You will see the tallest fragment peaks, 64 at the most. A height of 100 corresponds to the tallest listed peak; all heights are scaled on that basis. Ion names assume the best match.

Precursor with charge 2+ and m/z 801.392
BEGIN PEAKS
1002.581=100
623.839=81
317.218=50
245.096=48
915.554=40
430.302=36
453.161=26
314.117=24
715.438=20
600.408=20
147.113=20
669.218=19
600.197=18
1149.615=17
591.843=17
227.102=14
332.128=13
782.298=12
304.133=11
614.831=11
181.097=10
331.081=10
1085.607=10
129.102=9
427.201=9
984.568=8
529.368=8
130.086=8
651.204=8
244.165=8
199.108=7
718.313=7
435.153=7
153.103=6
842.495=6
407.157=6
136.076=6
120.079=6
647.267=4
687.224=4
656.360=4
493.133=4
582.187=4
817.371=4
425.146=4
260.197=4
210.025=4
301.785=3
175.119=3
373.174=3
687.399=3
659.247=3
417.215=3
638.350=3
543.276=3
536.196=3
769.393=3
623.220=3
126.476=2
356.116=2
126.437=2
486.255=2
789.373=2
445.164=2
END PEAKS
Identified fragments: y1 (147.113); y2 (260.197); y3 (317.218); y4 (430.302); y5 (529.368); y6 (600.408); y7 (715.438); y9 (915.554); y10 (1002.581); y11 (1149.615); y12^2 (623.839); b4 (453.161); b5 (600.197); b6 (687.224); y1-H2O (129.102); y1-NH3 (130.086); y10-H2O (984.568); y12-CH4SO^2 (591.843); y12-H2O^2 (614.831); b4-H2O (435.153); b5-CH4SO (536.196); b5-H2O (582.187); b6-H2O (669.218); b7-H2O (782.298); precursor-CH4SO^2 (769.393); EP-CO internal (199.108); EP internal (227.102); PM[Oxidation] internal (245.096); PM[Oxidation]S-H2O internal (314.117); PM[Oxidation]S internal (332.128); SDAV internal (373.174); PM[Oxidation]SLSD internal (647.267)
Best match: [Gln->pyro-Glu]-QDEPM[Oxidation]SLSDAVIGLK, 99%
Modified residues: cyclisation to pyroglutamate on the N-terminus and oxidation on M5; Elemental formula: C68H112N16O26S; Theoretical neutral mass: 1600.7654 Da; Backbone bonds with an ion: 11 of 14; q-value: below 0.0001; From protein: ZW10 C-terminal helical domain-containing protein (SMACR_03975, A0A8S9A4C1); Position in protein: 222-236; Taxon: Sordaria macrospora; Measured neutral mass: 1600.769 Da

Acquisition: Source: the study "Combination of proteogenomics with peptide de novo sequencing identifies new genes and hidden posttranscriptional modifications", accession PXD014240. Sample from Sordaria macrospora. The sample: strain: R19027 (wild type); genotype: wild type; genome: PRJNA391581; material: mycelium; time: 7 days; medium: BMM liquid medium; method: trypsin digestion, pH 8. Enzymatic digestion was performed using trypsin.